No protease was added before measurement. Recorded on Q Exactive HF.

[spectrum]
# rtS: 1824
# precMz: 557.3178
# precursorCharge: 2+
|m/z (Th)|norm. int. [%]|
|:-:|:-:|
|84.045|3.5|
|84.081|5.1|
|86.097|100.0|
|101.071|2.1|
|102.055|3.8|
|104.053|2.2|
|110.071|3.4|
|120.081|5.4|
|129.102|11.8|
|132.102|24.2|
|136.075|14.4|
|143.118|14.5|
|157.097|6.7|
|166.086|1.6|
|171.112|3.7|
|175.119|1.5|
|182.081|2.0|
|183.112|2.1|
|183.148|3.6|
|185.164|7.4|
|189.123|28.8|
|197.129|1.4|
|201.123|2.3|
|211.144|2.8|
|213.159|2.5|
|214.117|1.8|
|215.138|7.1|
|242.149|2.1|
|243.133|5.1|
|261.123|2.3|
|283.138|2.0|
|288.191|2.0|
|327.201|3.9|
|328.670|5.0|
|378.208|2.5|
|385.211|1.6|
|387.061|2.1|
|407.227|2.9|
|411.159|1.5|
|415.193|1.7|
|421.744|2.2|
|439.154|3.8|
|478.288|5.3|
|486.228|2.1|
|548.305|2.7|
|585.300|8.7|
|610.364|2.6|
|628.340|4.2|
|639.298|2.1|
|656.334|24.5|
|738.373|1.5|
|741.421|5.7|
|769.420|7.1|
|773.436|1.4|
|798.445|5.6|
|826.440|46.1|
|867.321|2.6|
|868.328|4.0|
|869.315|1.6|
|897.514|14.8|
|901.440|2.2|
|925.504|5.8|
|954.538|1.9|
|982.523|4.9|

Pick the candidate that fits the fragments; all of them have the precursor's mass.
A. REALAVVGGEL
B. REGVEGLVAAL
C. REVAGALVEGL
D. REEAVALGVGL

REEAVALGVGL, labeled D. Count the b and y ions that match: 2 for A, 2 for B, 4 for C and 13 for D.

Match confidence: 0.99
Fragment annotation:
y1 132.102
y2 189.123
y3 288.191
b3 415.193
b4 486.228
b5 585.300
b6 656.334
b6^2 328.670
b7 769.420
b7^2 385.211
b8 826.440
b9 925.504
b10 982.523
y2-H2O 171.112
y4-H2O 327.201
a6 628.340
a7 741.421
a8 798.445
a9 897.514
a10 954.538
precursor-H2O^2 548.305
int GV-CO 129.102
int GV 157.097
int GVG 214.117
int AVA 242.149
imm E-H2O 84.045
imm L/I 86.097
imm E 102.055